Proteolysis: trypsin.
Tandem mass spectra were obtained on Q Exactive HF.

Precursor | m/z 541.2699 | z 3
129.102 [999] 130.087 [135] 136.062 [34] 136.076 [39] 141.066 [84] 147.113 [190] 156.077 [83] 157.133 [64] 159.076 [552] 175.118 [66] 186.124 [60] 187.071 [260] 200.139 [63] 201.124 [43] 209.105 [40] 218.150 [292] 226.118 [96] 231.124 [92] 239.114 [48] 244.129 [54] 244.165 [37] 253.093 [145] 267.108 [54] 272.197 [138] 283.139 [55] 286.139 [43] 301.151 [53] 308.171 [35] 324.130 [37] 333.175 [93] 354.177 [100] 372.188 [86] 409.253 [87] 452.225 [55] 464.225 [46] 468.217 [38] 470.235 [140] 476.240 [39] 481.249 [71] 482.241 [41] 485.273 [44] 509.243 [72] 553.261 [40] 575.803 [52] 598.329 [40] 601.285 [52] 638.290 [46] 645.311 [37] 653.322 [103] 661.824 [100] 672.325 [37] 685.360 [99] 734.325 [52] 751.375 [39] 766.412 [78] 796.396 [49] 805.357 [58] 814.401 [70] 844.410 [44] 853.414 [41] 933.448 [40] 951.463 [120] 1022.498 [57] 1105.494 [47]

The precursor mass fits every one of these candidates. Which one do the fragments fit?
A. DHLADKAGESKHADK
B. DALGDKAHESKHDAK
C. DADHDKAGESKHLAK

Best fit: B

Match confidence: 0.99
Peak labels:
147.113: y(1)
218.150: y(2)
333.175: y(3)
470.235: y(4)
598.329: y(5)
685.360: y(6)
814.401: y(7)
951.463: y(8)
1022.498: y(9)
575.803: y(10)²⁺
661.824: y(12)²⁺
187.071: b(2)
645.311: b(12)²⁺
129.102: y(1)-H2O
130.087: y(1)-NH3
200.139: y(2)-H2O
201.124: y(2)-NH3
452.225: y(4)-H2O
796.396: y(7)-H2O
933.448: y(8)-H2O
653.322: b(7)-H2O
159.076: a(2)
209.105: int. AH
239.114: int. HE-CO
244.129: int. DK
253.093: int. HD
267.108: int. HE
286.139: int. LGD
301.151: int. GDK
324.130: int. HDA
372.188: int. GDKA
468.217: int. SKHD